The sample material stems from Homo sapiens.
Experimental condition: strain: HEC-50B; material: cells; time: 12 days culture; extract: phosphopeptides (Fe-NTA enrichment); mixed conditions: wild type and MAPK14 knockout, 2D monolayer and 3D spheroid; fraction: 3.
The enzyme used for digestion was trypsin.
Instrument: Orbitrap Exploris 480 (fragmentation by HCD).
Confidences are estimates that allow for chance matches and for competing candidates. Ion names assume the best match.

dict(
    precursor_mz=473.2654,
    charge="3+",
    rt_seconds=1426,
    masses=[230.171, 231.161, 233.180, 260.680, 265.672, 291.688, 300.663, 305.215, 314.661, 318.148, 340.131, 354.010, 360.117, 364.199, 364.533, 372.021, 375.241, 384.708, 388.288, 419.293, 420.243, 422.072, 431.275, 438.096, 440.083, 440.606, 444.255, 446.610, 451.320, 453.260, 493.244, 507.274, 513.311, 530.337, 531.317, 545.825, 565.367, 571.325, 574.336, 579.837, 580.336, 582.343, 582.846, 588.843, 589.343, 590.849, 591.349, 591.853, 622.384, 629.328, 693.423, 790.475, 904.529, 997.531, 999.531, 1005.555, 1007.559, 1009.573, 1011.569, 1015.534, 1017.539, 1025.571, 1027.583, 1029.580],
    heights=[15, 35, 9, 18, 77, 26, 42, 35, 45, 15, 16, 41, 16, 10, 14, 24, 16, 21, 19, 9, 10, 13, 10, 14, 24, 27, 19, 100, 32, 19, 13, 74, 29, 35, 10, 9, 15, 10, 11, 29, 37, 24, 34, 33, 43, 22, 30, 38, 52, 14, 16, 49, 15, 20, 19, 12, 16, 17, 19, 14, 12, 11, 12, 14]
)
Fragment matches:
m/z 451.320: y1+ +K[TMTpro]
m/z 565.367: y2+ +N
m/z 622.384: y3+ +G
m/z 693.423: y4+ +A
m/z 790.475: y5+ +P
m/z 231.161: b1++ +[TMTpro]-R
m/z 314.661: b2++ +S[Phospho]
m/z 530.337: b2-H3PO4+
m/z 265.672: b2-H3PO4++
m/z 440.606: prec-H3PO4+++
m/z 305.215: whole tag
Possible sequences:
* [TMTpro]-RS[Phospho]PAGNK[TMTpro] | almost certain
PTMs: a TMTpro tag on the N-terminus, phosphorylation on S2 and a TMTpro tag on K7; Molecular formula: C45[13C]14H103N14[15N]4O19P; Monoisotopic mass: 1416.7736 Da; Matched intensity: 26%; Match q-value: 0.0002; Source protein: FERM, ARHGEF and pleckstrin domain-containing protein 1 (FARP1, Q9Y4F1); Protein positions: 432-438; Species: Homo sapiens; Neutral mass: 1416.774 Da